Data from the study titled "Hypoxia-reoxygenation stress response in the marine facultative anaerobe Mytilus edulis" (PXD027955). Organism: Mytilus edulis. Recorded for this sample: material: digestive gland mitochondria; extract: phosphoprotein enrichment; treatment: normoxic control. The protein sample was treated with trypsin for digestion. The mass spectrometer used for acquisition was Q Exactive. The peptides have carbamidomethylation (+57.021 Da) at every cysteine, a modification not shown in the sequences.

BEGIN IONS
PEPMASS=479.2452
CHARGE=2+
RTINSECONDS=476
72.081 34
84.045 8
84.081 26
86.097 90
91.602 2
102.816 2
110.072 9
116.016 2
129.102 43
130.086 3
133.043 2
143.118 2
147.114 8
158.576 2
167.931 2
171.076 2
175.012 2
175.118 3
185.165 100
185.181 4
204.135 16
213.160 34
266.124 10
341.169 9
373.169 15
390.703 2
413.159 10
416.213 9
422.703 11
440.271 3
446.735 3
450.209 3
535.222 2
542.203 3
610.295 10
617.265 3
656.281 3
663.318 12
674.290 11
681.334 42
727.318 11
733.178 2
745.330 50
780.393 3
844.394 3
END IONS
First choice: LVAGHM[+15.9949]EGK 99%
Monoisotopic mass: 956.4750 Da | Precursor mass error: +0.9 ppm | Share of listed intensity explained: 91% | Bonds covered: 6 of 8 | Protein match: PDP (MEDL_41811, A0A8S3TES0) | Position in protein: 78-86 | Protein's organism: Mytilus edulis | Neutral mass: 956.476 Da
Explained peaks: 72.081 = imm(V) | 84.045 = imm(E-H2O) | 84.081 = imm(K-NH3) | 86.097 = imm(L/I) | 110.072 = imm(H) | 129.102 = y1-H2O | 130.086 = y1-NH3 | 147.114 = y1 | 185.165 = a2 | 204.135 = y2 | 213.160 = b2 | 266.124 = AGH internal | 341.169 = y7-CH4SO^2 | 373.169 = y7^2 | 390.703 = y8-CH4SO^2 | 413.159 = AGHM[+15.9949] internal | 416.213 = y4-CH4SO | 422.703 = y8^2 | 610.295 = y6-CH4SO | 617.265 = y5 | 656.281 = y6-H2O | 674.290 = y6 | 681.334 = y7-CH4SO | 727.318 = y7-H2O | 745.330 = y7 | 844.394 = y8